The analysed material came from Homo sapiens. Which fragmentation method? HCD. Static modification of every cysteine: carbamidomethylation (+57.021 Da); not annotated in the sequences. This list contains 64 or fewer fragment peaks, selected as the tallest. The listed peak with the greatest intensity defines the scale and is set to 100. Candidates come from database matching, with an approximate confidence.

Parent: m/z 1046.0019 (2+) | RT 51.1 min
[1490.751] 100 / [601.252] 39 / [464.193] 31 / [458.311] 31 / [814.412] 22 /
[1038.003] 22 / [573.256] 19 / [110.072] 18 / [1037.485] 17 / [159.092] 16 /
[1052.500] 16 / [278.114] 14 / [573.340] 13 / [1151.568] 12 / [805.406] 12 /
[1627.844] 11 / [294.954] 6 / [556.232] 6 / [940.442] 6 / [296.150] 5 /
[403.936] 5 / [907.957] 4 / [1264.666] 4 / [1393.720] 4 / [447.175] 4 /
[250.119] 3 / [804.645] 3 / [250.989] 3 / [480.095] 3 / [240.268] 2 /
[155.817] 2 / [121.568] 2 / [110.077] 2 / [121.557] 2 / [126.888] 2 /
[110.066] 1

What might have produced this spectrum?
NYWHPEIVYSGGDDGLLR
Probability correct: 99%

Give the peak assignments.
immonium H 110.072, immonium W 159.092, a2 250.119, b2 278.114, b3-NH3 447.175, y4 458.311, b3 464.193, a4 573.256, y5 573.340, b4 601.252, y15-H2O++ 805.406, y15++ 814.412, b7 940.442, prec-NH3++ 1037.485, y10 1052.500, y11 1151.568, y12 1264.666, y13 1393.720, y14 1490.751

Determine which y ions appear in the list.
y4, y5, y10, y11, y12, y13, y14 and y15.